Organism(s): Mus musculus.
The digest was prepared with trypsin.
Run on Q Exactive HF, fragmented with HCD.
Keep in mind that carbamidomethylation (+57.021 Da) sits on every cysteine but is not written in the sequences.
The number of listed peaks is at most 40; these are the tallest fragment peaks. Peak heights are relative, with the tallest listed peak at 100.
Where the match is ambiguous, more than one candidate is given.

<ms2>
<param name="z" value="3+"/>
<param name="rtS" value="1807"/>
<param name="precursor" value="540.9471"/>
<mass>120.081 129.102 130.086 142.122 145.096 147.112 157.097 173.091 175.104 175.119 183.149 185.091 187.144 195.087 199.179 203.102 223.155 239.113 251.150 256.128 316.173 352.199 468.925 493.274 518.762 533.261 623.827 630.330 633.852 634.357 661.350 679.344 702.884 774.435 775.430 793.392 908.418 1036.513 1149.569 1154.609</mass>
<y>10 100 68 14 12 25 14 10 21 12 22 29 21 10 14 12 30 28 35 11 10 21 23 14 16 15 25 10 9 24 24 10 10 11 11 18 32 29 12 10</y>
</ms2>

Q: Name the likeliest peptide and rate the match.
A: TTATPLKDNTQQFR
Confidence: very strong

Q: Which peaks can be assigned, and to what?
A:
  120.08 imm(F)
  175.10 a2
  175.12 y1
  185.09 b2-18
  203.10 b2
  256.13 b3-18
  518.76 y8^2
  623.83 y10^2
  679.34 y5
  793.39 y6
  908.42 y7
  1036.51 y8